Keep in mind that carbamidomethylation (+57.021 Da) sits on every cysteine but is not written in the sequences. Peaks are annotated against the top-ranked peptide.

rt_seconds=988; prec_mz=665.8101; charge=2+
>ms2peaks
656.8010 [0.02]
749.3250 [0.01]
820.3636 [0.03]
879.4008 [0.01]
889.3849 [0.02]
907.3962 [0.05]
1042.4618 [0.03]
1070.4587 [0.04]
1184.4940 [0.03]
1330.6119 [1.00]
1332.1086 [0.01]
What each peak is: 656.80 is precursor-H2O^2+, 749.33 is b7, 820.36 is b8, 879.40 is a9, 889.38 is b9-H2O, 907.40 is b9, 1042.46 is a10, 1070.46 is b10, 1184.49 is b11, 1330.61 is precursor
Possible peptides:
1. MRESSTGASYNK | 90%
Chemical formula: C53H87N17O21S | Error: +5.5 ppm | Backbone bonds with an ion: 5 of 11 | Neutral mass: 1329.606 Da | Peptide ends: one end was not made by the enzyme | Residues the ladder does not order: M1-G7

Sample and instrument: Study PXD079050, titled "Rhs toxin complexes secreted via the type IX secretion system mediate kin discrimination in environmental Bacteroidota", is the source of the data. Material from Chryseobacterium nematophagum was analysed. Digestion of the proteins employed trypsin. Instrument for these spectra: timsTOF HT.